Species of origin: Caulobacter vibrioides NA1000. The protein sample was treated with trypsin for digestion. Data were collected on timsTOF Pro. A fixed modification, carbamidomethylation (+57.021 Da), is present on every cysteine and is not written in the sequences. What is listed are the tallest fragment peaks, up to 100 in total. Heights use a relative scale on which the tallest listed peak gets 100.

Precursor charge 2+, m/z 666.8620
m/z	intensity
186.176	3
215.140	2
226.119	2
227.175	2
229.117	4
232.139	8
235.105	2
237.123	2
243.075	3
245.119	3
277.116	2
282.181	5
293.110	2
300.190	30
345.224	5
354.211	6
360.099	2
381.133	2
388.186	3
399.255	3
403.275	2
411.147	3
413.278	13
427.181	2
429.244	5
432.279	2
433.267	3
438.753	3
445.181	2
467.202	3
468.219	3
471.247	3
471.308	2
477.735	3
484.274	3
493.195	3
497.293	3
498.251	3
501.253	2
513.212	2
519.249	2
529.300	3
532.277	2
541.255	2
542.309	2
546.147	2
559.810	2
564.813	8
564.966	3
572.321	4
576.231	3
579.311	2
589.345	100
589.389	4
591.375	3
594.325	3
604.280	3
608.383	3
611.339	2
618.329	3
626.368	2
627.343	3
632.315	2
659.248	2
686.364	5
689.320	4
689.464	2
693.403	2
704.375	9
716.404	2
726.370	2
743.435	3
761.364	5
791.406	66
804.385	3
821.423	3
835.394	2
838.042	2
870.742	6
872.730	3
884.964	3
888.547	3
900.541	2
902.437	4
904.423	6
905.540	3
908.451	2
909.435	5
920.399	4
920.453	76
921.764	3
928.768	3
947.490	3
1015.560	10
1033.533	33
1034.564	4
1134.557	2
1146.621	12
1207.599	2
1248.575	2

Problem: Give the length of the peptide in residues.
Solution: Residue count: 12.

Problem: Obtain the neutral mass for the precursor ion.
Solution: 1331.709 Da, i.e. (m/z − 1.00728) × 2.

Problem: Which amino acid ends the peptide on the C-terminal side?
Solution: The residue is arginine (R).

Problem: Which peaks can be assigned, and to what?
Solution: 232.139 [y2], 345.224 [y3], 589.345 [y5], 704.375 [y6], 791.406 [y7], 920.453 [y8], 1033.533 [y9], 1146.621 [y10], 300.190 [b3], 413.278 [b4], 542.309 [b5], 572.321 [y5-17], 686.364 [y6-18], 902.437 [y8-18], 564.813 [y10-18^2], 282.181 [b3-18], 611.339 [b6-18], 726.370 [b7-18], 227.175 [int LI]

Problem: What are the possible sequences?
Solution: SVLIESDPFLGR (confidence 99%)

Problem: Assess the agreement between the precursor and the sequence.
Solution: The theoretical m/z is 666.8615, which gives an error of +0.7 ppm.

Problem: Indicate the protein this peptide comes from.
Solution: Large ribosomal subunit assembly factor BipA (bipA, A0A0H3C6J8), residues 213 to 224.

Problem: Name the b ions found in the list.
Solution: b3, b4 and b5.

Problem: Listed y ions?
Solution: y2, y3, y5, y6, y7, y8, y9 and y10.